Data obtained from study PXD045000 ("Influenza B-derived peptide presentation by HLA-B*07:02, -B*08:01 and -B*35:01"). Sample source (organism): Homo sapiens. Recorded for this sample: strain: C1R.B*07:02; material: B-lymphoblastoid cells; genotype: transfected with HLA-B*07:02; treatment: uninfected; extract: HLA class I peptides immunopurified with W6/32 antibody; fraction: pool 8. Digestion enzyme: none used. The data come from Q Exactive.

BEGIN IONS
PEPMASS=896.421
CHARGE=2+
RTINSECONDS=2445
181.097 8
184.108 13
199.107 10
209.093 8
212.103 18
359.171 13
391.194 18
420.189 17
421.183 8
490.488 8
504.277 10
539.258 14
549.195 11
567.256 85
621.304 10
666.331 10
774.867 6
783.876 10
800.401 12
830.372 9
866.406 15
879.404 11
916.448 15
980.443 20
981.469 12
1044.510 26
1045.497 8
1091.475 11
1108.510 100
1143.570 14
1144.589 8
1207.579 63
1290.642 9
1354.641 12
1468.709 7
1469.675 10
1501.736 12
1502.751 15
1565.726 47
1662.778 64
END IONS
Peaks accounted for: 391.19: y3 +SRE, 504.28: y4 +L, 866.41: y7 +SM(+15.99)Q, 980.44: y8 +N, 1108.51: y9 +Q, 1207.58: y10 +V, 1354.64: y11 +F, 1468.71: y12 +N, 1565.73: y13 +P, 1662.78: y14 +P, 916.45: y8-CH4SO, 1044.51: y9-CH4SO, 1091.48: y9-NH3, 1143.57: y10-CH4SO, 1290.64: y11-CH4SO, 1501.74: y13-CH4SO, 774.87: y13-NH3^2, 209.09: b2-H2O, 420.19: b4-H2O, 567.26: b5-H2O, 666.33: b6-H2O, 199.11: a2, 184.11: int(PN-CO), 212.10: int(PN), 359.17: int(PNF), 1502.75: y13-CH4SO+i
Peptide call: EPPNFVQNSM(+15.99)QLSRE
Confidence: confident, 99%
Also possible: none found
Bond coverage: 10 of 14 | Protein match: Ras GTPase-activating-like protein IQGAP1 (IQGAP1, P46940) | Protein positions: 709-723 | Organism: Homo sapiens | Measured neutral mass: 1790.827 Da